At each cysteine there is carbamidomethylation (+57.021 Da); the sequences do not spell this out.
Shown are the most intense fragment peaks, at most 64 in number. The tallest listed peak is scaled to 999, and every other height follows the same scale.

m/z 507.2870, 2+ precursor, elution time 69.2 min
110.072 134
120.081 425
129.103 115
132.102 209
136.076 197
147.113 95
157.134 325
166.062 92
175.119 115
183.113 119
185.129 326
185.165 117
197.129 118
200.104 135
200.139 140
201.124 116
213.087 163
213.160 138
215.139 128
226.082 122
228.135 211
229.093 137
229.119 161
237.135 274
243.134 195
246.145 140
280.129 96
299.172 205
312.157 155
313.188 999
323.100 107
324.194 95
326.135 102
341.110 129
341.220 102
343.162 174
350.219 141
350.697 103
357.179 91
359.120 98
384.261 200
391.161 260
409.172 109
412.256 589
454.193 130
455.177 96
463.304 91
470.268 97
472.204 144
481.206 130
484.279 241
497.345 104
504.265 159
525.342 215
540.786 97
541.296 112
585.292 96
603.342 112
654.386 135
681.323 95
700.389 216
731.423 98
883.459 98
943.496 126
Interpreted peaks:
ion	m/z
y1	132.102
y2	246.145
b2	185.129
b3	313.188
b4	412.256
b5	525.342
b6	654.386
y2-H2O	228.135
y2-NH3	229.119
y3-NH3	343.162
y4-NH3	472.204
y5-NH3	585.292
y8-NH3	883.459
a2	157.134
a4	384.261
a5	497.345
internal AQV	299.172
internal QVL	341.220
internal LEN	357.179
Assignment: LAQVLENNL
Assignment confidence: 99%
PTMs: none; Molecular formula: C44H76N12O15; Theoretical neutral mass: 1012.5553 Da; Intensity explained: 42%; Measured neutral mass: 1012.559 Da; Order not shown by the fragments: L1-A2

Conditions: Origin (species): Moorella thermoacetica ATCC 39073. Protease used: trypsin. Data were collected with HCD fragmentation on Orbitrap Fusion Lumos.